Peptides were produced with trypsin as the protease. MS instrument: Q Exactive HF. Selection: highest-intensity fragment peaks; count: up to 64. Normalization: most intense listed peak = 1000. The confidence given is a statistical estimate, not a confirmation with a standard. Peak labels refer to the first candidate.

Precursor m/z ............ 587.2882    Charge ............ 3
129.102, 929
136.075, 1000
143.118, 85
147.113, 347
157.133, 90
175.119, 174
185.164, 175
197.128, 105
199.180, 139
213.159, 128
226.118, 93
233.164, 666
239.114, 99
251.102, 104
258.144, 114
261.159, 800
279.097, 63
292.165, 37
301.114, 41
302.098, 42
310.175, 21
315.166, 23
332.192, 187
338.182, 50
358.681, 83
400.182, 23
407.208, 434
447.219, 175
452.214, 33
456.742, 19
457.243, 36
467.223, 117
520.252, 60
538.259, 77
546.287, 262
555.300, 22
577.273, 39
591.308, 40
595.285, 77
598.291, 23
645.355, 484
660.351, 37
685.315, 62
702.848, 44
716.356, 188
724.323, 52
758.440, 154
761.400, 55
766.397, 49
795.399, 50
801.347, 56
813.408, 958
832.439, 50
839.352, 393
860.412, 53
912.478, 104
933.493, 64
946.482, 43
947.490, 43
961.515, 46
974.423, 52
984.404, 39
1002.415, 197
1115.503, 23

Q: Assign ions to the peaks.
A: 129.102: y1-H2O+, 136.075: immonium Y, 147.113: y1+, 239.114: b2+, 258.144: y2-NH3+, 301.114: int. DGQ, 302.098: int. GED, 315.166: y3-NH3+, 332.192: y3+, 338.182: b3+, 400.182: int. VDGQ, 447.219: y4+, 467.223: b4+, 520.252: b5-H2O+, 538.259: b5+, 546.287: y5+, 577.273: b6-H2O+, 595.285: b6+, 645.355: y6+, 724.323: b7+, 758.440: y7+, 839.352: b8+, 974.423: a9+, 984.404: b9-H2O+, 1002.415: b9+, 1115.503: b10+

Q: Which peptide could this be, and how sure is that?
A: HTVEAGEDYIVVDGQK (confident)

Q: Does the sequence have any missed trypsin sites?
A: No missed sites.

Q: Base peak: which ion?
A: Ion: immonium Y. m/z: 136.075. Corresponds to the immonium ion of tyrosine.

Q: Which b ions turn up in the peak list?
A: b2, b3, b4, b5, b6, b7, b8, b9 and b10.